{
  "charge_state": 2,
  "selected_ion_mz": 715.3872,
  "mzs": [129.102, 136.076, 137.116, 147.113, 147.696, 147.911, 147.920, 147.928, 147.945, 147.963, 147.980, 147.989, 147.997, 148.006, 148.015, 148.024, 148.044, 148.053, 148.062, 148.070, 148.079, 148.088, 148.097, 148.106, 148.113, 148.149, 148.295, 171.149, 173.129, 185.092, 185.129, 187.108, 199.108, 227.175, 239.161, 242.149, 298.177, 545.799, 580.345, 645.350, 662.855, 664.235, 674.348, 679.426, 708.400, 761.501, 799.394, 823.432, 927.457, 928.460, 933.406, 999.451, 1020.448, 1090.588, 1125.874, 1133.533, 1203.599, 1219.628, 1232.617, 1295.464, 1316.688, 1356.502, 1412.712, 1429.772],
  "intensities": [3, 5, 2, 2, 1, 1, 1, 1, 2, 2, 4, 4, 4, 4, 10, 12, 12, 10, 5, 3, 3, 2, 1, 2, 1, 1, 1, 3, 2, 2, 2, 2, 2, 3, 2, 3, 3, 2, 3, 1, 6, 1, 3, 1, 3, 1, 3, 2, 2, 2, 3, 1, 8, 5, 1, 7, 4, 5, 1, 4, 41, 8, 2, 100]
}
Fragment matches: 185.129 y(1); 242.149 y(2); 545.799 y(11)++; 580.345 y(6); 708.400 y(7); 823.432 y(8); 1090.588 y(11); 1219.628 y(12); 1316.688 y(13); 1429.772 prec
Shortlist:
* IPEGPIDQGPAIGR[+10.0083] (firm, 99%)
PTMs: a heavy SILAC label on R14
Molecular formula: C56[13C]6H102N14[15N]4O20
Theoretical neutral mass: 1428.7600 Da
Precursor mass error: -0.1 ppm
Cleavages seen: 8 of 13
From protein: Alpha-(1,6)-fucosyltransferase (FUT8, Q9BYC5)
Protein positions: 69-82
Species: Homo sapiens
Precursor neutral mass: 1428.760 Da

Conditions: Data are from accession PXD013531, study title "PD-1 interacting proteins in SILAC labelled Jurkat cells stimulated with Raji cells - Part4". Sampled organism(s): Homo sapiens. Jurkat-PD-1-OST cells mixed with SILAC heavy (Lys8/Arg10) Raji cells plus SEE, lysed in n-dodecyl-β-maltoside, Strep-Tactin affinity purification, trypsin digestion; Orbitrap Fusion Lumos HCD data-dependent acquisition. The sample: strain: Jurkat T cells with heavy-labelled Raji B cells; material: PD-1-OST affinity-purified complexes from cell lysate; extract: Strep-Tactin affinity purification. Peptides were produced with trypsin as the protease. Spectra from Orbitrap Fusion Lumos. Where isotope peaks gave a fragment's charge, it was converted to its singly charged m/z.